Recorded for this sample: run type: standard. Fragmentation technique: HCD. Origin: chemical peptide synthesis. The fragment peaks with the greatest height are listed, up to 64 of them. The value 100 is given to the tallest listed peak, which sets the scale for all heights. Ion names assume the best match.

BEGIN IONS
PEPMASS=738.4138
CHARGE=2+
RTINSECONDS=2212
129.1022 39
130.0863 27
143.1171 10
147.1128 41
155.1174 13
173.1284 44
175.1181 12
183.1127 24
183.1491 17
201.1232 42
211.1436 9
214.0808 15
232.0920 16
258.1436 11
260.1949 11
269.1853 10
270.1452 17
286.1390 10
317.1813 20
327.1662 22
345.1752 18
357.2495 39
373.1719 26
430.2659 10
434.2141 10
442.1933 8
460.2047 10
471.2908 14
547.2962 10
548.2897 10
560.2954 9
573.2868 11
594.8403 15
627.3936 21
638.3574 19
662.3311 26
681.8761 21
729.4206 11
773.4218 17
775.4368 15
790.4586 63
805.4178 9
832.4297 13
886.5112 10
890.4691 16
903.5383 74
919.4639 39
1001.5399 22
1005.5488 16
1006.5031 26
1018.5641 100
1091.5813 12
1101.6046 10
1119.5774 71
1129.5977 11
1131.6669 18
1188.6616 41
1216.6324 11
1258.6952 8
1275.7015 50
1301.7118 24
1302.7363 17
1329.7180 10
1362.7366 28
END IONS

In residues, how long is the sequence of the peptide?
13 residues.

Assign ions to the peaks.
y(1)+ +K 147.1128; y(2)+ +L 260.1949; y(3)+ +P 357.2495; y(4)+ +N 471.2908; y(5)+ +R 627.3936; y(6)+ +Y 790.4586; y(7)+ +I 903.5383; y(8)+ +D 1018.5641; y(9)+ +L 1131.6669; y(10)+ +G 1188.6616; y(10)++ 594.8403; y(11)+ +S 1275.7015; y(11)++ 638.3574; y(12)+ +S 1362.7366; y(12)++ 681.8761; b(2)+ +LS 201.1232; b(4)+ +SG 345.1752; b(6)+ +LD 573.2868; b(9)+ +IYR 1005.5488; b(10)+ +N 1119.5774; b(10)++ 560.2954; b(11)+ +P 1216.6324; b(12)+ +L 1329.7180; y(1)-H2O+ 129.1022; y(1)-NH3+ 130.0863; y(6)-NH3+ 773.4218; y(7)-NH3+ 886.5112; y(8)-NH3+ 1001.5399; y(11)-NH3+ 1258.6952; b(2)-H2O+ 183.1127; b(3)-H2O+ 270.1452; b(4)-H2O+ 327.1662; a(2)+ 173.1284; a(4)+ 317.1813; a(10)+ 1091.5813; a(12)+ 1301.7118; p-H2O++ 729.4206; int(PL-CO) 183.1491; int(PL) 211.1436; int(SSG-H2O) 214.0808; int(SSG) 232.0920; int(SGL) 258.1436; int(GLD) 286.1390; int(SGLD) 373.1719; int(YRN) 434.2141; int(IYRN) 547.2962

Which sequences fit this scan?
LSSGLDIYRNPLK
Reliability: 0.99

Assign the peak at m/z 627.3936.
m/z 627.3936 is due to y(5)+, that is, the last 5 residues (RNPLK), charge 1+.

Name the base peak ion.
Ion y(8)+ is the peak at m/z 1018.5641: the last 8 residues (DIYRNPLK), charge 1+.

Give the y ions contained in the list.
y1, y2, y3, y4, y5, y6, y7, y8, y9, y10, y11 and y12.

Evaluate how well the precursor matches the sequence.
Calc. m/z 738.4145, error -0.9 ppm.